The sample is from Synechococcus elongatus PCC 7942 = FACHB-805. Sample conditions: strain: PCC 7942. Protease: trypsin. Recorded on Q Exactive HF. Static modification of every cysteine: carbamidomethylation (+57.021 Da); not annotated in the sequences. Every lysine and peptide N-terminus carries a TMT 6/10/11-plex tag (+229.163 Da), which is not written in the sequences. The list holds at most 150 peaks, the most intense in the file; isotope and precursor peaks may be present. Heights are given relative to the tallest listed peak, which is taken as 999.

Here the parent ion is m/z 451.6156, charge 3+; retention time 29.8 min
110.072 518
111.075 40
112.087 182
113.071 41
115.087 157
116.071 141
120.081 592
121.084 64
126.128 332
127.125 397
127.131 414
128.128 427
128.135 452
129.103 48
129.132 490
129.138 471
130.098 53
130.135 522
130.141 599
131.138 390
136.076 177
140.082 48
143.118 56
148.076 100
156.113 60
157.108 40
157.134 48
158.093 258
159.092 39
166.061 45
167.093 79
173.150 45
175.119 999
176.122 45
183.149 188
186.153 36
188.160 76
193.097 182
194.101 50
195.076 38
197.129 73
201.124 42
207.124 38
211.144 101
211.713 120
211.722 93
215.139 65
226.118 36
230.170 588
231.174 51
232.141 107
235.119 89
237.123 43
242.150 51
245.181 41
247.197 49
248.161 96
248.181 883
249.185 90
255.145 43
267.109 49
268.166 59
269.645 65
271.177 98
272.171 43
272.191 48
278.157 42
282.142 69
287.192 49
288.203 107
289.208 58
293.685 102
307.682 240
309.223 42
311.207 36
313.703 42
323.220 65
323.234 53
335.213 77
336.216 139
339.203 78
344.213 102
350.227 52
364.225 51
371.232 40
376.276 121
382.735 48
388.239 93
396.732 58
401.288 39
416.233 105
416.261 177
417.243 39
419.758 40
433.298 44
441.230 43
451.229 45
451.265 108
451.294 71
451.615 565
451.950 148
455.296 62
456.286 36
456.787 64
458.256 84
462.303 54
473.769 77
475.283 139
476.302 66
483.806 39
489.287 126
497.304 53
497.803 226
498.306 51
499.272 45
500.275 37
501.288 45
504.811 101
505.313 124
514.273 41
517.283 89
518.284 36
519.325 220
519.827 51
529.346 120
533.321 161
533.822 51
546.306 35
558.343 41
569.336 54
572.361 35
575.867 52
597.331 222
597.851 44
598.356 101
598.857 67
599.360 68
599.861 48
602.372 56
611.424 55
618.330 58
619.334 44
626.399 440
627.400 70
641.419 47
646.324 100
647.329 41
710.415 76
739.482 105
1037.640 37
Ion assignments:
175.119	y1 +R
288.203	y2 +I
416.261	y4 +GA
529.346	y5 +L
626.399	y6 +P
313.703	y6(2+)
739.482	y7 +L
505.313	y9(2+) +NR
344.213	b1 +N
458.256	b2 +N
307.682	b3(2+) +R
364.225	b4(2+) +L
497.803	b7(2+) +PLG
533.321	b8(2+) +A
157.108	y1-H2O
158.093	y1-NH3
271.177	y2-NH3
441.230	b2-NH3
597.331	b3-NH3
710.415	b4-NH3
489.287	b7-NH3(2+)
451.615	p(3+)
242.150	internal-LGA
268.166	internal-PLG
339.203	internal-PLGA
112.087	immonium R-NH3
230.170	tag ion
126.128	reporter
127.125	reporter
127.131	reporter
128.128	reporter
128.135	reporter
129.132	reporter
129.138	reporter
130.135	reporter
130.141	reporter
131.138	reporter
176.122	y1 13C
231.174	tag ion 13C
451.950	p(3+) 13C
498.306	b7(2+) 13C
533.822	b8(2+) 13C
627.400	y6 13C
Best candidate: NNRLPLGAIR
Confidence: 99%
Precursor mass error: -0.1 ppm
Cleavages seen: 9 of 9
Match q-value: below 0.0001
Measured neutral mass: 1351.825 Da
Order not fixed by the main ion series: none